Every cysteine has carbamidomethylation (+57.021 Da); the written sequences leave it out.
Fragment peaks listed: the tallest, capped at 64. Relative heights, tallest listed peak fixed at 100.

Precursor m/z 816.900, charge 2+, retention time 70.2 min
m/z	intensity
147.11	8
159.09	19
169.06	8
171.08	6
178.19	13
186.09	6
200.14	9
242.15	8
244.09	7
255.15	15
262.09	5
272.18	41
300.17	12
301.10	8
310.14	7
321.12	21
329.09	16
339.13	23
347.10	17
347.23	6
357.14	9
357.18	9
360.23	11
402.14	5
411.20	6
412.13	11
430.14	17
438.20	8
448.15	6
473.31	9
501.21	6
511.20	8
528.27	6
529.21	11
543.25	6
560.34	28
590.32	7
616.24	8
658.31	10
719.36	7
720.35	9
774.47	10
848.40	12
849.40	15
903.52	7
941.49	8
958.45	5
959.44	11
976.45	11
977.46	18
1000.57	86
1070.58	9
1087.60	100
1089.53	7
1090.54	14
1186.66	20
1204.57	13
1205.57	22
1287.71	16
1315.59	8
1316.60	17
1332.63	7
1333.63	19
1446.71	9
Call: WLQDLQEENESLK picked at isotope +1 90%
Mods: none
Theoretical neutral mass: 1630.7839 Da
Share of listed intensity explained: 33%
Neutral mass: 1631.785 Da (M+1 peak)
Order taken from the database: W1-L2, N9-E10, S11-L12
Fragment ions: 147.11 y1 | 159.09 W immonium | 272.18 a2 | 300.17 b2 | 347.23 y3 | 357.18 int(LQD) | 411.20 b3-17 | 543.25 b4 | 590.32 y5 | 658.31 y11-17^2+ | 719.36 y6 | 848.40 y7 | 849.40 y7 13C | 958.45 y8-18 | 959.44 y8-17 | 976.45 y8 | 977.46 y8 13C | 1089.53 y9 | 1204.57 y10 | 1205.57 y10 13C | 1315.59 y11-17 | 1316.60 y11-17 13C | 1332.63 y11 | 1333.63 y11 13C

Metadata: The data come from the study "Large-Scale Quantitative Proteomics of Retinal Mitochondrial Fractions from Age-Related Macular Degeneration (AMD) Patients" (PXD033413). Derived from Homo sapiens. Proteolysis was carried out with trypsin. Mass spectrometer used: Orbitrap Fusion Lumos.